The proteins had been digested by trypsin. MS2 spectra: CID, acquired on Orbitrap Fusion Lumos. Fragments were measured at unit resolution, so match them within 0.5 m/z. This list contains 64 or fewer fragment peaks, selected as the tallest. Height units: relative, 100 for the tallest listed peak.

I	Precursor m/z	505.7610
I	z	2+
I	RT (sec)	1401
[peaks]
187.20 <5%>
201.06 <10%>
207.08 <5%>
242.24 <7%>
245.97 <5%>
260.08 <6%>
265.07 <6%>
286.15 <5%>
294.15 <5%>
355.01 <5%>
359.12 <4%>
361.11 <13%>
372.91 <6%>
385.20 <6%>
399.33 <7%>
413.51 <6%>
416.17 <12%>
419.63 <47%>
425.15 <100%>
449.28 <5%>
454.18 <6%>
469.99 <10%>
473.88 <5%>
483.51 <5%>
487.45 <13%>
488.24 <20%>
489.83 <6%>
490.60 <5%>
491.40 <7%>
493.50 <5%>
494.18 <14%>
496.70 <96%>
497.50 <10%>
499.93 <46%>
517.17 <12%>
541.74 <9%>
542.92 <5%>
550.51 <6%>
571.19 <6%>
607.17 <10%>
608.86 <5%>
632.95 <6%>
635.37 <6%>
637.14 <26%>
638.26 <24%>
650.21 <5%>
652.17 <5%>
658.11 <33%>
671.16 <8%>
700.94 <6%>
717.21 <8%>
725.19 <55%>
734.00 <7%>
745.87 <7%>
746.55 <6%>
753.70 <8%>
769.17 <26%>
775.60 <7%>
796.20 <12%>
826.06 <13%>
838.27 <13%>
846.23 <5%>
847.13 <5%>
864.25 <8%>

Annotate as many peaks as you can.
y2 = 260.08 | y3 = 361.11 | y6 = 725.19 | y7 = 838.27 | y7++ = 419.63 | b3 = 286.15 | b6 = 650.21 | b8 = 864.25 | b4-H2O = 355.01 | b5-NH3 = 469.99 | b8-H2O = 846.23 | parent-H2O++ = 496.70

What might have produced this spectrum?
GDLSNYTLK, probability 99%